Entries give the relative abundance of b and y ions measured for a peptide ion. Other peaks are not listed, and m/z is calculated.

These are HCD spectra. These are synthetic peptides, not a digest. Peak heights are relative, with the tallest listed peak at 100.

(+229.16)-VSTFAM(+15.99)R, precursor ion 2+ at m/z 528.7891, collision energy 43
MZ=175.119|INT=100 (y1)
MZ=329.239|INT=46 (b1)
MZ=416.271|INT=27 (b2)
MZ=517.318|INT=71 (b3)
MZ=664.387|INT=68 (b4)
MZ=728.340|INT=2 (y6)
MZ=735.424|INT=40 (b5)

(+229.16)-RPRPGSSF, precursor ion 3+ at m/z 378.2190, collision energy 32
MZ=166.086|INT=100 (y1)
MZ=193.639|INT=24 (b1++)
MZ=253.118|INT=19 (y2)
MZ=320.216|INT=10 (b3++)
MZ=386.271|INT=7 (b1)
MZ=397.253|INT=15 (b5++)
MZ=440.769|INT=21 (b6++)
MZ=484.285|INT=18 (b7++)
MZ=494.225|INT=6 (y5)
MZ=747.378|INT=24 (y7)

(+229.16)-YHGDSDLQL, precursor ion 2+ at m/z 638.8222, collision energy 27
MZ=260.160|INT=15 (y2)
MZ=373.245|INT=2 (y3)
MZ=393.234|INT=2 (b1)
MZ=395.190|INT=1 (b5++)
MZ=452.704|INT=54 (b6++)
MZ=509.246|INT=39 (b7++)
MZ=530.292|INT=4 (b2)
MZ=573.275|INT=100 (b8++)
MZ=587.314|INT=2 (b3)
MZ=702.341|INT=4 (b4)
MZ=789.373|INT=2 (b5)
MZ=904.400|INT=15 (b6)
MZ=1017.484|INT=30 (b7)
MZ=1145.542|INT=1 (b8)

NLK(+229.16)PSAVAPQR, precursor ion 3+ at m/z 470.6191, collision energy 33
MZ=175.119|INT=32 (y1)
MZ=228.134|INT=26 (b2)
MZ=293.200|INT=22 (b3++)
MZ=400.230|INT=21 (y3)
MZ=471.267|INT=45 (y4)
MZ=570.336|INT=26 (y5)
MZ=585.392|INT=31 (b3)
MZ=591.861|INT=32 (y9++)
MZ=641.373|INT=27 (y6)
MZ=728.405|INT=36 (y7)
MZ=825.458|INT=100 (y8)

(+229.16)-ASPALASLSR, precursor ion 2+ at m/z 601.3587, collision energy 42
MZ=175.119|INT=100 (y1)
MZ=262.151|INT=14 (y2)
MZ=301.207|INT=78 (b1)
MZ=375.235|INT=9 (y3)
MZ=388.239|INT=63 (b2)
MZ=407.743|INT=2 (y8++)
MZ=462.267|INT=11 (y4)
MZ=485.292|INT=2 (b3)
MZ=533.304|INT=13 (y5)
MZ=556.329|INT=82 (b4)
MZ=646.388|INT=7 (y6)
MZ=669.413|INT=42 (b5)
MZ=717.425|INT=6 (y7)
MZ=740.450|INT=23 (b6)
MZ=814.478|INT=35 (y8)
MZ=827.482|INT=23 (b7)
MZ=901.510|INT=21 (y9)
MZ=940.567|INT=3 (b8)

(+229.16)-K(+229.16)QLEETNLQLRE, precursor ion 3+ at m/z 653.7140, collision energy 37
MZ=148.060|INT=5 (y1)
MZ=294.218|INT=20 (b1++)
MZ=304.162|INT=8 (y2)
MZ=358.247|INT=42 (b2++)
MZ=414.789|INT=24 (b3++)
MZ=417.246|INT=9 (y3)
MZ=479.310|INT=42 (b4++)
MZ=543.832|INT=37 (b5++)
MZ=545.304|INT=9 (y4)
MZ=587.428|INT=8 (b1)
MZ=594.355|INT=28 (b6++)
MZ=651.377|INT=100 (b7++)
MZ=658.388|INT=11 (y5)
MZ=707.919|INT=28 (b8++)
MZ=715.487|INT=1 (b2)
MZ=771.948|INT=15 (b9++)
MZ=772.431|INT=26 (y6)
MZ=828.490|INT=9 (b10++)
MZ=873.479|INT=26 (y7)
MZ=957.613|INT=2 (b4)
MZ=1002.521|INT=19 (y8)
MZ=1086.656|INT=2 (b5)
MZ=1131.564|INT=15 (y9)
MZ=1244.648|INT=10 (y10)
MZ=1301.747|INT=2 (b7)
MZ=1372.707|INT=9 (y11)

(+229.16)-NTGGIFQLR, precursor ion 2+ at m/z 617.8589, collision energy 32
MZ=175.119|INT=100 (y1)
MZ=288.203|INT=11 (y2)
MZ=344.213|INT=49 (b1)
MZ=416.262|INT=7 (y3)
MZ=445.261|INT=22 (b2)
MZ=446.256|INT=4 (y8++)
MZ=502.282|INT=10 (b3)
MZ=559.304|INT=46 (b4)
MZ=563.330|INT=9 (y4)
MZ=672.388|INT=100 (b5)
MZ=676.414|INT=2 (y5)
MZ=733.436|INT=5 (y6)
MZ=790.457|INT=23 (y7)
MZ=819.456|INT=43 (b6)
MZ=891.505|INT=27 (y8)
MZ=947.515|INT=41 (b7)
MZ=1060.599|INT=21 (b8)